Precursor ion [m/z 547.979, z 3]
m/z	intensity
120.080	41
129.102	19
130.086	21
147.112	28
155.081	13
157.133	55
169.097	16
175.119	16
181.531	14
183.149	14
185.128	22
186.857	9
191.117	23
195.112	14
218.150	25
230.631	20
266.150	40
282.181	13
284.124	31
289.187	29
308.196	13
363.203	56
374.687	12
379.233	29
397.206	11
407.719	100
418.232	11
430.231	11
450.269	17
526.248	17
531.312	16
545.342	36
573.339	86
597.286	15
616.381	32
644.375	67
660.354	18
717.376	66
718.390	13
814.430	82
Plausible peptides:
1. ALPPAPPLAPGELEAAK (high, 99%)
Elemental formula: C76H124N18O22
Monoisotopic mass: 1640.9138 Da
Backbone bonds with an ion: 13 of 16
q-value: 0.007
Protein match: Nitrite reductase, cytochrome cd1 type (nirS, D5MIV5)
Location: 30-46
Precursor neutral mass: 1640.915 Da
Termini: one end was not made by the enzyme
Residues whose order the peaks leave open: A1-L2, L8-A9
Fragment annotation: 129.102 [y1-H2O], 130.086 [y1-NH3], 147.112 [y1], 155.081 [internal PG], 157.133 [a2], 169.097 [internal PA], 185.128 [b2], 195.112 [internal PP], 218.150 [y2], 266.150 [internal PPA], 282.181 [b3], 284.124 [internal PGE], 289.187 [y3], 308.196 [internal LPP], 363.203 [internal PPAP], 379.233 [b4], 397.206 [internal PGEL], 407.719 [y8++], 418.232 [y4], 450.269 [b5], 526.248 [internal PGELE], 531.312 [y5], 573.339 [internal PPAPPL], 597.286 [internal PGELEA], 616.381 [a7], 644.375 [b7], 660.354 [y6], 717.376 [y7], 814.430 [y8]

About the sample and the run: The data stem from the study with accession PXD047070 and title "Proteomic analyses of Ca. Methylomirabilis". Biological source: Methylomirabilis (SeqCode). Recorded for this sample: treatment: methane-dependent complete denitrification; method: LC-MS/MS data-dependent acquisition. Protein digestion was performed with trypsin. Fragmentation by HCD.